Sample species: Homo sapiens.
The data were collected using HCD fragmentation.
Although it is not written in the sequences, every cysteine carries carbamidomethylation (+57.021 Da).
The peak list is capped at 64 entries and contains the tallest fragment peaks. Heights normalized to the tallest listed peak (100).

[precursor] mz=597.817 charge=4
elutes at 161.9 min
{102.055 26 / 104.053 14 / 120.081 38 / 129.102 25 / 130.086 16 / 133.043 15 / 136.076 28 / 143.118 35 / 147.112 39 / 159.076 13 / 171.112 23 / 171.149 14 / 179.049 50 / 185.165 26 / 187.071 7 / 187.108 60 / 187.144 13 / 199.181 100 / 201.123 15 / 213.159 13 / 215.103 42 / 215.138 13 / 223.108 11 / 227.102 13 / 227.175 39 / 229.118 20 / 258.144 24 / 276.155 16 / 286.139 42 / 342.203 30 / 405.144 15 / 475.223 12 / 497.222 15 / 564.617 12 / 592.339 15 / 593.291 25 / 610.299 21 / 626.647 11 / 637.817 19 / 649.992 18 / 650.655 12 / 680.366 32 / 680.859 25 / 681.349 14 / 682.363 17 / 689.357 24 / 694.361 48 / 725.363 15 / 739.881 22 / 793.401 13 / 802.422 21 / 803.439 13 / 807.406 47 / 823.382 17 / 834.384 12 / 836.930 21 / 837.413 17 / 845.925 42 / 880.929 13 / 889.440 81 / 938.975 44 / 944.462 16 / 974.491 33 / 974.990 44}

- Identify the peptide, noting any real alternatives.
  {"LLDVAVSPDDRFILTADRDEK": "99%"}

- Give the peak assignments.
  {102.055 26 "immonium E" / 104.053 14 "none" / 120.081 38 "immonium F" / 129.102 25 "y(1)-H2O" / 130.086 16 "y(1)-NH3" / 133.043 15 "none" / 136.076 28 "none" / 143.118 35 "none" / 147.112 39 "y(1)" / 159.076 13 "none" / 171.112 23 "none" / 171.149 14 "none" / 179.049 50 "none" / 185.165 26 "none" / 187.071 7 "none" / 187.108 60 "none" / 187.144 13 "none" / 199.181 100 "a(2)" / 201.123 15 "none" / 213.159 13 "none" / 215.103 42 "none" / 215.138 13 "none" / 223.108 11 "none" / 227.102 13 "none" / 227.175 39 "b(2)" / 229.118 20 "none" / 258.144 24 "y(2)-H2O" / 276.155 16 "y(2)" / 286.139 42 "internal DVA" / 342.203 30 "b(3)" / 405.144 15 "none" / 475.223 12 "none" / 497.222 15 "none" / 564.617 12 "none" / 592.339 15 "none" / 593.291 25 "y(15)^3" / 610.299 21 "none" / 626.647 11 "none" / 637.817 19 "none" / 649.992 18 "y(17)^3" / 650.655 12 "none" / 680.366 32 "none" / 680.859 25 "none" / 681.349 14 "none" / 682.363 17 "y(11)^2" / 689.357 24 "none" / 694.361 48 "none" / 725.363 15 "none" / 739.881 22 "y(12)^2" / 793.401 13 "none" / 802.422 21 "none" / 803.439 13 "none" / 807.406 47 "none" / 823.382 17 "none" / 834.384 12 "y(7)" / 836.930 21 "y(14)-H2O^2" / 837.413 17 "y(14)-NH3^2" / 845.925 42 "y(14)^2" / 880.929 13 "y(15)-NH3^2" / 889.440 81 "y(15)^2" / 938.975 44 "y(16)^2" / 944.462 16 "none" / 974.491 33 "y(17)^2" / 974.990 44 "y(17)^2 iso1"}

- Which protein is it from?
  tRNA (guanine-N(7)-)-methyltransferase non-catalytic subunit WDR4 (WDR4, P57081), residues 148 to 168.

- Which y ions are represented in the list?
  y1, y2, y7, y11, y12, y14, y15, y16 and y17.

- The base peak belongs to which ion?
  m/z 199.181 corresponds to a(2), i.e. the first 2 residues (LL), charge 1+, minus CO.

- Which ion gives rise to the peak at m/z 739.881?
  Peak m/z 739.881 -> y(12)^2: the last 12 residues (DRFILTADRDEK), charge 2+.